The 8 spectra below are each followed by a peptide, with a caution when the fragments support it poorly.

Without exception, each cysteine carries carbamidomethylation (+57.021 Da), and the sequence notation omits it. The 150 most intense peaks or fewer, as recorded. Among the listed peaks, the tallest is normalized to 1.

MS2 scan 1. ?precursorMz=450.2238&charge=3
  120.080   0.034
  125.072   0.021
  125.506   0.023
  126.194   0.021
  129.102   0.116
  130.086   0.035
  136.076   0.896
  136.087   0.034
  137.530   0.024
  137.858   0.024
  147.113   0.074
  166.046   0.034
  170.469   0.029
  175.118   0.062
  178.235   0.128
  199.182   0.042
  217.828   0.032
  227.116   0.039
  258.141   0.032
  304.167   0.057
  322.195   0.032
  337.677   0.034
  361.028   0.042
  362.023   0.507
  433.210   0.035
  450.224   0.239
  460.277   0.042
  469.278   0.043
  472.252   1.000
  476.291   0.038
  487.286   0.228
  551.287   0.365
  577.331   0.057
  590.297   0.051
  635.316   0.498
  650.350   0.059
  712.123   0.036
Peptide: SRIDYYGTM[Oxidation]VK
Chance of being right: 90%
Error: +0.2 ppm
Matched peaks: 129.102 = y1-H2O, 130.086 = y1-NH3, 136.076 = immonium Y, 147.113 = y1, 227.116 = b2-NH3, 450.224 = p 3+, 472.252 = b4, 487.286 = y5-CH4SO, 551.287 = y5, 635.316 = b5, 650.350 = y6-CH4SO

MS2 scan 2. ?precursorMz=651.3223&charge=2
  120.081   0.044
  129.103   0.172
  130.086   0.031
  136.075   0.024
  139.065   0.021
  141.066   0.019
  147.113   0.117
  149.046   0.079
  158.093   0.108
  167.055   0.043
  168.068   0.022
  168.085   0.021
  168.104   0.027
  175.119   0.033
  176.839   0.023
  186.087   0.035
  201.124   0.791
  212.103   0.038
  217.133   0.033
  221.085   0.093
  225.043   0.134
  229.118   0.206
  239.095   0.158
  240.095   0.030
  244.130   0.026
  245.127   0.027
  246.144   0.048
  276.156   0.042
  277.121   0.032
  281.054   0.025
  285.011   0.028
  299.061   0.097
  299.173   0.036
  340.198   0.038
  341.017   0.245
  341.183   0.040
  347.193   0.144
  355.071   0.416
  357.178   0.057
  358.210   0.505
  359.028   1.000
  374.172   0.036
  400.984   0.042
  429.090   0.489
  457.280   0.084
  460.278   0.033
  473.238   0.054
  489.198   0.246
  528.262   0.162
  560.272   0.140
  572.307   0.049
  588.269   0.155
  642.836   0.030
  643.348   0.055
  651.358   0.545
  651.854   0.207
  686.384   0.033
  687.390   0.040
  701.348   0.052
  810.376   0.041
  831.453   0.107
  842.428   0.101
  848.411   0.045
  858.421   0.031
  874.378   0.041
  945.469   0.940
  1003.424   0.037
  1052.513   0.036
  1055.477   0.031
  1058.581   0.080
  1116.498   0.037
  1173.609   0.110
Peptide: DIQPFEDVPNK
Chance of being right: 99%
Error: +0.1 ppm
Matched peaks: 120.081 = immonium F, 129.103 = y1-H2O, 130.086 = y1-NH3, 147.113 = y1, 201.124 = a2, 229.118 = b2, 244.130 = y2-NH3, 340.198 = y3-H2O, 341.183 = y3-NH3, 357.178 = b3, 358.210 = y3, 374.172 = int PFE, 457.280 = y4, 473.238 = y8 2+, 489.198 = int PFED, 528.262 = y9-H2O 2+, 572.307 = y5, 588.269 = int PFEDV, 701.348 = y6, 848.411 = y7, 945.469 = y8

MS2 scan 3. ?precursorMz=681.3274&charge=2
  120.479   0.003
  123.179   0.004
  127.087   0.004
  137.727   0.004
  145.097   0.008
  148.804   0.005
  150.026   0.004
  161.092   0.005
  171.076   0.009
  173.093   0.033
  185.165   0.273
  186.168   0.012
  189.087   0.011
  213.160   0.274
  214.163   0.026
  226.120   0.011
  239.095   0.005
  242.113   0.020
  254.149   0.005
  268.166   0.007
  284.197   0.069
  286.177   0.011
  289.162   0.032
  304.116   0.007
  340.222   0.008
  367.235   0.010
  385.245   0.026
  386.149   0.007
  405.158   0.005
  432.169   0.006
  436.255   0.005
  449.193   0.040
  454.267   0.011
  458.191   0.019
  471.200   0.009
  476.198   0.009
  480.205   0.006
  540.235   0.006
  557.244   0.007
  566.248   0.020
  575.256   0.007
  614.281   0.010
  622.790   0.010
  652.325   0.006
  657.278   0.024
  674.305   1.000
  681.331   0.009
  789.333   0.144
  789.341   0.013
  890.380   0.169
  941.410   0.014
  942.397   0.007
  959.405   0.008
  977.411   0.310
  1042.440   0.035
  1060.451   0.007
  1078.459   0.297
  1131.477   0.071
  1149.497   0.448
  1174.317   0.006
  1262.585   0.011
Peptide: VLATSTDPQCGGR
Chance of being right: 99%
Error: -0.2 ppm
Matched peaks: 145.097 = int AT-CO, 161.092 = int TS-CO, 171.076 = int TS-H2O, 173.093 = int AT, 185.165 = a2, 186.168 = a2 isotope, 189.087 = int TS, 213.160 = b2, 214.163 = b2 isotope, 226.120 = int PQ, 268.166 = int LAT-H2O, 284.197 = b3, 286.177 = int LAT, 289.162 = y3, 304.116 = int STD, 367.235 = b4-H2O, 385.245 = b4, 386.149 = int PQC, 432.169 = y4-NH3, 449.193 = y4, 454.267 = b5-H2O, 480.205 = y9-H2O 2+, 566.248 = y11-H2O 2+, 575.256 = y11 2+, 622.790 = y12-H2O 2+, 657.278 = y6-NH3, 674.305 = y6, 681.331 = p 2+, 789.333 = y7, 890.380 = y8, 959.405 = y9-H2O, 977.411 = y9, 1060.451 = y10-H2O, 1078.459 = y10, 1131.477 = y11-H2O, 1149.497 = y11, 1262.585 = y12

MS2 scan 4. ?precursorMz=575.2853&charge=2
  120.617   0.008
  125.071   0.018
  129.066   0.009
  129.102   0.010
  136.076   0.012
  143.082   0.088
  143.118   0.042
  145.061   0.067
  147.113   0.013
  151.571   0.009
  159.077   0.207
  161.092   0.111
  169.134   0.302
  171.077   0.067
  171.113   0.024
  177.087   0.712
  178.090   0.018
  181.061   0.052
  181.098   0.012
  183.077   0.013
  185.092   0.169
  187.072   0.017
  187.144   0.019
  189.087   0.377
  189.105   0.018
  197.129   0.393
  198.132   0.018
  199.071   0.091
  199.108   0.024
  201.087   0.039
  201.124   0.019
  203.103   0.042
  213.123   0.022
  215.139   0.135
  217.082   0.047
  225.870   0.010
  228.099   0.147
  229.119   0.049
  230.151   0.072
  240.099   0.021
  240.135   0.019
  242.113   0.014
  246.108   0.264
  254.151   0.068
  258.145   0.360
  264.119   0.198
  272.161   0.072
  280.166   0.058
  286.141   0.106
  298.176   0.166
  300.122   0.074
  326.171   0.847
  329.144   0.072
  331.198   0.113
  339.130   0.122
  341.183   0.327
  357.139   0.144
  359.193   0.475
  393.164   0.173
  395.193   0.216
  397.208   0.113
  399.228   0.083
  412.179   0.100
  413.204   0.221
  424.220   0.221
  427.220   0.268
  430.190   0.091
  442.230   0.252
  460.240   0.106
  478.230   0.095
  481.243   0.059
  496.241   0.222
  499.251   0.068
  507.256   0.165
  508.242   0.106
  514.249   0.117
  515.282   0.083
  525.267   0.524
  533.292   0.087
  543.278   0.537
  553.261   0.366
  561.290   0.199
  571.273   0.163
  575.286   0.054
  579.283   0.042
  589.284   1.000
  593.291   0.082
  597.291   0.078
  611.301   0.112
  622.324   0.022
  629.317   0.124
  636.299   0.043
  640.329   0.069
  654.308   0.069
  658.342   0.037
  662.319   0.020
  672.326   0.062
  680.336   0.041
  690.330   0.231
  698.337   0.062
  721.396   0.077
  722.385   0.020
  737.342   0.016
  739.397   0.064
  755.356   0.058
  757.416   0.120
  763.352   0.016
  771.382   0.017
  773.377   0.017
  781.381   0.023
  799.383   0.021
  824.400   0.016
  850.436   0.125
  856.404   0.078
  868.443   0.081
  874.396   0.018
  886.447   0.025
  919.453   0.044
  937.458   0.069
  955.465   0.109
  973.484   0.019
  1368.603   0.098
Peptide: SGITTTPVESTG
Chance of being right: 99%
Error: -0.0 ppm
Matched peaks: 143.118 = int GI-CO, 145.061 = b2, 159.077 = y2-H2O, 161.092 = int ST-CO, 169.134 = int PV-CO, 171.077 = int ST-H2O, 171.113 = int GI, 177.087 = y2, 178.090 = y2 isotope, 181.098 = int TP-H2O, 185.092 = int TT-H2O, 187.144 = int IT-CO, 189.087 = int ST, 197.129 = int PV, 198.132 = int PV isotope, 199.071 = int ES-H2O, 199.108 = int TP, 201.124 = int VE-CO, 203.103 = int TT, 215.139 = int IT, 217.082 = int ES, 229.119 = int VE, 230.151 = a3, 240.135 = b3-H2O, 246.108 = y3-H2O, 254.151 = int GIT-H2O, 258.145 = b3, 264.119 = y3, 272.161 = int GIT, 280.166 = int TPV-H2O, 298.176 = int TPV, 326.171 = int PVE, 331.198 = a4, 341.183 = b4-H2O, 359.193 = b4, 393.164 = y4, 399.228 = int TTPV, 413.204 = int PVES, 427.220 = int TPVE, 442.230 = b5-H2O, 460.240 = b5, 514.249 = int PVEST, 533.292 = a6, 543.278 = b6-H2O, 561.290 = b6, 571.273 = y6-H2O, 575.286 = p 2+, 589.284 = y6, 640.329 = b7-H2O, 658.342 = b7, 672.326 = y7-H2O, 690.330 = y7, 739.397 = b8-H2O, 757.416 = b8, 868.443 = b9-H2O, 886.447 = b9, 973.484 = b10

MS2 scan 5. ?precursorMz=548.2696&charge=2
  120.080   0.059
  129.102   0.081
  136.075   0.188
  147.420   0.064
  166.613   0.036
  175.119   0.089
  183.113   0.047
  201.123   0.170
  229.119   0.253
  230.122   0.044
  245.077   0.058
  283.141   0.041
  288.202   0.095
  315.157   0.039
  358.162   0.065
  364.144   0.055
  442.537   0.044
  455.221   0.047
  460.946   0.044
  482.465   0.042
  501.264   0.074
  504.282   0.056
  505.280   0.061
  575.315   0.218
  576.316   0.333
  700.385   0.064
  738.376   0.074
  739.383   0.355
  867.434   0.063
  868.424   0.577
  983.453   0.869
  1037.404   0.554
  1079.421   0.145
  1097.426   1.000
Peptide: IDEYASELR
Chance of being right: 99%
Error: +0.2 ppm
Matched peaks: 136.075 = immonium Y, 175.119 = y1, 201.123 = a2, 229.119 = b2, 230.122 = b2 isotope, 288.202 = y2, 358.162 = b3, 504.282 = y4, 575.315 = y5, 738.376 = y6, 867.434 = y7

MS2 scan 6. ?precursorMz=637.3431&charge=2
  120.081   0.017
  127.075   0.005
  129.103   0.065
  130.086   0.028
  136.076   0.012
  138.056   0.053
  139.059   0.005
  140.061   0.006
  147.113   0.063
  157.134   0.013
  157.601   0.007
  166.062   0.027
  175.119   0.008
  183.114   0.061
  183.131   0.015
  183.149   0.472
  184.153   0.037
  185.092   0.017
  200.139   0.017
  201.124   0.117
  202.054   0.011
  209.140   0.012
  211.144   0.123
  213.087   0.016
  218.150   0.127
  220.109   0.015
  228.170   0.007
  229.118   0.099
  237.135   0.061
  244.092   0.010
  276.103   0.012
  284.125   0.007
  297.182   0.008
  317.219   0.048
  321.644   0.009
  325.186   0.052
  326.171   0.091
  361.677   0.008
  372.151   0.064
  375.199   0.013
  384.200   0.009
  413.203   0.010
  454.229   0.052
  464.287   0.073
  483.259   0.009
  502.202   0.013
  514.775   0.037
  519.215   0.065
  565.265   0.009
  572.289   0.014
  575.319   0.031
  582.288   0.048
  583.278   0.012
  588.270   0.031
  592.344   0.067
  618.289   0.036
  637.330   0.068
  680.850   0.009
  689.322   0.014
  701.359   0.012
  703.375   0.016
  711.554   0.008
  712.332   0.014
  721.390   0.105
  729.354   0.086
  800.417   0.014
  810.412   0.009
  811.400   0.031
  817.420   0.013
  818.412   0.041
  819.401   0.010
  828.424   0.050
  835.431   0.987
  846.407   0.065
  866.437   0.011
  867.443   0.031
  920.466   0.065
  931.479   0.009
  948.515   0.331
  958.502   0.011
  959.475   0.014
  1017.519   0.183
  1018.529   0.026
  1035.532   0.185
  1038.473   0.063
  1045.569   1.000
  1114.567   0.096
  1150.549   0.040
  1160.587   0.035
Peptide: LDPINEQFVAK
Chance of being right: 99%
Error: +0.2 ppm
Matched peaks: 120.081 = immonium F, 129.103 = y1-H2O, 130.086 = y1-NH3, 147.113 = y1, 183.149 = int PI-CO, 184.153 = int PI-CO isotope, 185.092 = int DP-CO, 200.139 = y2-H2O, 201.124 = a2, 211.144 = int PI, 213.087 = int DP, 218.150 = y2, 229.118 = b2, 244.092 = int NE, 317.219 = y3, 325.186 = int PIN, 326.171 = b3, 372.151 = int NEQ, 454.229 = int PINE, 464.287 = y4, 514.775 = y9-NH3 2+, 572.289 = y10-NH3 2+, 575.319 = y5-NH3, 582.288 = int PINEQ, 592.344 = y5, 703.375 = y6-H2O, 721.390 = y6, 729.354 = int PINEQF, 817.420 = y7-H2O, 818.412 = y7-NH3, 835.431 = y7, 948.515 = y8, 1045.569 = y9, 1160.587 = y10

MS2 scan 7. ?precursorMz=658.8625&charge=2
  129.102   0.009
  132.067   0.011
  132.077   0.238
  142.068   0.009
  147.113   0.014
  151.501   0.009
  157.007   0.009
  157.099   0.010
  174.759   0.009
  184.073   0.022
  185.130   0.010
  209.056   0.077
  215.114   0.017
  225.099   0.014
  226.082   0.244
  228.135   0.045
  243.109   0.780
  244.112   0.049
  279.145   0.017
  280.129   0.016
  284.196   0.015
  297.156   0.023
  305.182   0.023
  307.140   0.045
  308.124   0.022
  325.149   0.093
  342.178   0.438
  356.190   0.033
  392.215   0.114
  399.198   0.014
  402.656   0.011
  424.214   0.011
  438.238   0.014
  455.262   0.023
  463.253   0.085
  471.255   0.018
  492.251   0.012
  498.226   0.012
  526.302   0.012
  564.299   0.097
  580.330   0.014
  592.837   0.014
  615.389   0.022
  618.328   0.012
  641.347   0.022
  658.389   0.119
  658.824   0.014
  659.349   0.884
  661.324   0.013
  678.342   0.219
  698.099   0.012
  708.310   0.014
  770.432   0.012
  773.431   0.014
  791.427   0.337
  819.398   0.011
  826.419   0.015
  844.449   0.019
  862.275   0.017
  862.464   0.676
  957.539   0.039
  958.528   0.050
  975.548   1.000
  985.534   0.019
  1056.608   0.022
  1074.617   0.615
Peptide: NQVLALNTASGTK
Chance of being right: 99%
Error: +0.7 ppm
Matched peaks: 129.102 = y1-H2O, 147.113 = y1, 185.130 = int LA, 215.114 = a2, 225.099 = b2-H2O, 226.082 = b2-NH3, 228.135 = int QV, 243.109 = b2, 244.112 = b2 isotope, 284.196 = int VLA, 305.182 = y3, 325.149 = b3-NH3, 342.178 = b3, 392.215 = y4, 438.238 = b4-NH3, 455.262 = b4, 463.253 = y5, 526.302 = b5, 564.299 = y6, 592.837 = y12-H2O 2+, 678.342 = y7, 791.427 = y8, 844.449 = y9-H2O, 862.464 = y9, 957.539 = y10-H2O, 958.528 = y10-NH3, 975.548 = y10, 1056.608 = y11-H2O, 1074.617 = y11

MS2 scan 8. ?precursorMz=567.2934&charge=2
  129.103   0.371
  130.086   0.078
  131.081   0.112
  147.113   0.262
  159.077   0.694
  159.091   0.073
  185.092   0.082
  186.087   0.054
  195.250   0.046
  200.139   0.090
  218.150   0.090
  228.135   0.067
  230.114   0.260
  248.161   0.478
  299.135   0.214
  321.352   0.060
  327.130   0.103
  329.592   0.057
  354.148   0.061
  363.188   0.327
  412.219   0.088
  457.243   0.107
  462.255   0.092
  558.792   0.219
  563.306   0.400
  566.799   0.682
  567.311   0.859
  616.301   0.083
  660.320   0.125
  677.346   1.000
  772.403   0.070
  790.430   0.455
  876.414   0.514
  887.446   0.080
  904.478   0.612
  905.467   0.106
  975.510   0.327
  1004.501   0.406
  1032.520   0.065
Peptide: TGANINTVDTK
Chance of being right: 50%
Alternatives: TGANLNTVDTK [50%]
Matched peaks (best match): 129.103 = y1-H2O, 130.086 = y1-NH3, 131.081 = a2, 147.113 = y1, 159.077 = b2, 186.087 = int AN, 200.139 = int NI-CO, 228.135 = int NI, 230.114 = b3, 248.161 = y2, 327.130 = b4-NH3, 363.188 = y3, 457.243 = b5, 462.255 = y4, 563.306 = y5, 660.320 = y6-NH3, 677.346 = y6, 790.430 = y7, 887.446 = y8-NH3, 904.478 = y8, 975.510 = y9

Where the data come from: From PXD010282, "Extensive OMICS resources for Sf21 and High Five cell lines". The study's record names Spodoptera frugiperda and Trichoplusia ni. enzyme=trypsin. Peaks come from MaxQuant's processed lists, in which most multiply charged fragments are given as 1+.